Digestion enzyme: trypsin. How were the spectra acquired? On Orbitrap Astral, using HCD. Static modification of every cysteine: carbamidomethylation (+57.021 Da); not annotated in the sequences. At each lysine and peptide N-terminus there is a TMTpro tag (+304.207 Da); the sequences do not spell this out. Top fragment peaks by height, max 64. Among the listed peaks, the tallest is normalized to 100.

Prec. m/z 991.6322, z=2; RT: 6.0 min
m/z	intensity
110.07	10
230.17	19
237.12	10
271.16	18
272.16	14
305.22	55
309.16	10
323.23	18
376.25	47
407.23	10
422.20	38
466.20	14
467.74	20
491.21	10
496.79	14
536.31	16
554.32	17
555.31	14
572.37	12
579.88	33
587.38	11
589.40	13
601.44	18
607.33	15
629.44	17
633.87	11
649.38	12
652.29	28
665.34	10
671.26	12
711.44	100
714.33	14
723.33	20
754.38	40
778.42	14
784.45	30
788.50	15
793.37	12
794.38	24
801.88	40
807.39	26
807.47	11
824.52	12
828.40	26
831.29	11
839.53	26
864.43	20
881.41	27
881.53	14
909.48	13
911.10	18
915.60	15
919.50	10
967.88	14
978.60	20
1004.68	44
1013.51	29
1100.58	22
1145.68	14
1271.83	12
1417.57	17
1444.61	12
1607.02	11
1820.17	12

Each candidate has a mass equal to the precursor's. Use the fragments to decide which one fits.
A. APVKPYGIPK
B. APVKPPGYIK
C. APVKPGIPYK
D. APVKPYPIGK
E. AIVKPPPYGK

APVKPGIPYK, choice C. Looking at matched b and y ions, we get 6 for A, 6 for B, 10 for C, 6 for D and 2 for E.

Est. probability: 99%
Assigned peaks: whole tag (305.22), b1 (376.25), b3 (572.37), b6²⁺ (579.88), int(KPG) (587.38), y3 (711.44), y4 (824.52), y5 (881.53), y6 (978.60), b4 (1004.68), b7 (1271.83), y9 (1607.02)